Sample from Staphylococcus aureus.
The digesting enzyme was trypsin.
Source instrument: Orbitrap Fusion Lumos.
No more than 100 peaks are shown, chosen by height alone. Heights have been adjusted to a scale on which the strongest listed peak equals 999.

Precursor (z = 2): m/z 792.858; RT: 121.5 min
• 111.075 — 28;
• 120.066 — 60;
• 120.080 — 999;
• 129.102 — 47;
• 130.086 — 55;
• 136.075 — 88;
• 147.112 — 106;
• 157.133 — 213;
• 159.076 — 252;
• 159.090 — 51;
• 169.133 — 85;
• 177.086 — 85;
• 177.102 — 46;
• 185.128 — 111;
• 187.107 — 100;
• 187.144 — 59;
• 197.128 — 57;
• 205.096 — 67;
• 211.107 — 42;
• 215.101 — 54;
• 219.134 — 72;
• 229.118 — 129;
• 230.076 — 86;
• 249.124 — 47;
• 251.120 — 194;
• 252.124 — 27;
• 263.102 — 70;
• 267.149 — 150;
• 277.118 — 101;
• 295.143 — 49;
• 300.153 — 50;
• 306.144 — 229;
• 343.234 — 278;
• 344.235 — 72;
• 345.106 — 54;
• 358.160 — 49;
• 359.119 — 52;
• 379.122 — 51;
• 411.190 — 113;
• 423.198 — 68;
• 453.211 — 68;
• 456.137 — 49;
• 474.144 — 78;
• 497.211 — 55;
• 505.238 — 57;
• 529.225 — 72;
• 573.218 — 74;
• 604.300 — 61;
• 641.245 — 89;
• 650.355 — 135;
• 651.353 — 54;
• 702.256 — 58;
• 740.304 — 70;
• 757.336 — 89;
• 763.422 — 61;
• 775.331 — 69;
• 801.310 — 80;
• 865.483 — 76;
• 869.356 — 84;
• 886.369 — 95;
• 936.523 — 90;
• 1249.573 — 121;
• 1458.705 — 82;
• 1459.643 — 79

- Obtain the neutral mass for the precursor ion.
  Mass (neutral) 1583.701 Da, computed as (m/z − 1.00728) × 2.

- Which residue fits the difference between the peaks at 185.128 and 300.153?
  Taking the difference yields 115.025, in agreement with aspartate (D), residue mass 115.027.

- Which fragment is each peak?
  Imm-F 120.08; y2-H2O 159.08; y3-H2O 306.14; a2 157.13; int(FF-CO) 267.15; int(ID) 229.12; b2 185.13; int(EF) 277.12; b8 886.37; b7 757.34; b6-NH3 641.25; int(DN) 230.08; y2 177.09; b8-NH3 869.36; int(DNDE) 474.14; b5 529.23; b7-NH3 740.30; y4-H2O 453.21; int(FG) 205.10; y1 120.07; int(DND) 345.11; int(NDE) 359.12; b3 300.15; int(FF) 295.14; int(EVE) 358.16; int(EF-CO) 249.12; int(FG-CO) 177.10

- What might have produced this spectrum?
  AIDNDEVEVEFFGT, 0.99

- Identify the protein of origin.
  Beta sliding clamp (dnaN, P0A024), residues 340 to 353; the same sequence is also encoded elsewhere (other genes: 1).

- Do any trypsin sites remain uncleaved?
  Zero.

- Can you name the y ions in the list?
  y1 and y2.